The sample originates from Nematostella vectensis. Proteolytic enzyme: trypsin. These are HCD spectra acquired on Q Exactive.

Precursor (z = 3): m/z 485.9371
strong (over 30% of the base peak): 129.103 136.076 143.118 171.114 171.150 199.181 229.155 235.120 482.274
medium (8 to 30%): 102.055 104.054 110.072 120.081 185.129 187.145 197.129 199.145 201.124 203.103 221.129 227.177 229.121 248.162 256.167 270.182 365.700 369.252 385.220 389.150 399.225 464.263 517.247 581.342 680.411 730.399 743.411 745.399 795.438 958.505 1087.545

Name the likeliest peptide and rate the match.
VAVVEYDVVPHTK
Estimated confidence: 99%

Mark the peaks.
102.055 = Imm-E, 110.072 = Imm-H, 129.103 = y1-H2O, 136.076 = Imm-Y, 143.118 = a2, 171.114 = b2, 171.150 = internal VV-CO, 197.129 = internal VP, 199.145 = internal VV, 201.124 = internal VE-CO, 229.121 = internal VE, 235.120 = internal PH, 248.162 = y2, 270.182 = b3, 369.252 = b4, 385.220 = y3, 399.225 = internal AVVE, 464.263 = y4-H2O, 482.274 = y4, 581.342 = y5, 680.411 = y6, 795.438 = y7, 958.505 = y8, 1087.545 = y9

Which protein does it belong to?
VWFA domain-containing protein (NEMVEDRAFT_v1g242423, A7S2L7), residues 250 to 262.